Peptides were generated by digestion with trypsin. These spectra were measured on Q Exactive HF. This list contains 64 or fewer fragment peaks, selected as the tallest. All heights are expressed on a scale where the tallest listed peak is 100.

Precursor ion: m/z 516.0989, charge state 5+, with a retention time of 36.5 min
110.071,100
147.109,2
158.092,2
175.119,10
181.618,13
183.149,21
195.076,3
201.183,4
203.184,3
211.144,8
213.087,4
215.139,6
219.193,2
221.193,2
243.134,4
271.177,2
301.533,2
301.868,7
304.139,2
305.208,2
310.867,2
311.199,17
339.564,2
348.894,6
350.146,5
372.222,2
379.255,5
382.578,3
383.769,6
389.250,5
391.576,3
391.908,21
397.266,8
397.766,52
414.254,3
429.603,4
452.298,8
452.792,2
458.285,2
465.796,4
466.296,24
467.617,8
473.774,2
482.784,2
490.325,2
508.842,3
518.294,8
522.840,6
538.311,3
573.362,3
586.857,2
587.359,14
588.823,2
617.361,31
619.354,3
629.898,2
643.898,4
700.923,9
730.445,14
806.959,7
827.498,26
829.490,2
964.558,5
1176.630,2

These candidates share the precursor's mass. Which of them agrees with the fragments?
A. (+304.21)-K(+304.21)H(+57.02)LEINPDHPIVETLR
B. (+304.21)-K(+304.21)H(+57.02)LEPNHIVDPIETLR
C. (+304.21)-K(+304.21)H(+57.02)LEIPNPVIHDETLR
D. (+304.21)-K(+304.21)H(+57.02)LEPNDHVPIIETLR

(+304.21)-K(+304.21)H(+57.02)LEINPDHPIVETLR, labeled A. How many b and y ions match? 23 for A, 9 for B, 11 for C and 9 for D.

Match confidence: highly likely, 90%
Marked peaks: 110.07: imm H, 158.09: y1-NH3, 175.12: y1, 183.15: internal PI-CO, 211.14: internal PI, 213.09: internal PD, 215.14: internal TL, 243.13: internal LE, 271.18: y2-NH3, 305.21: whole tag, 311.20: b2+++, 348.89: b3+++, 350.15: internal PDH, 372.22: y3-NH3, 389.25: y3, 391.91: b4+++, 414.25: y7++, 429.60: b5+++, 466.30: b2++, 467.62: b6+++, 473.77: y8-H2O++, 482.78: y8++, 518.29: y4, 522.84: b3++, 538.31: b8+++, 587.36: b4++, 588.82: y10++, 617.36: y5, 643.90: b5++, 700.92: b6++, 730.45: y6, 806.96: b8++, 827.50: y7, 964.56: y8, 1176.63: y10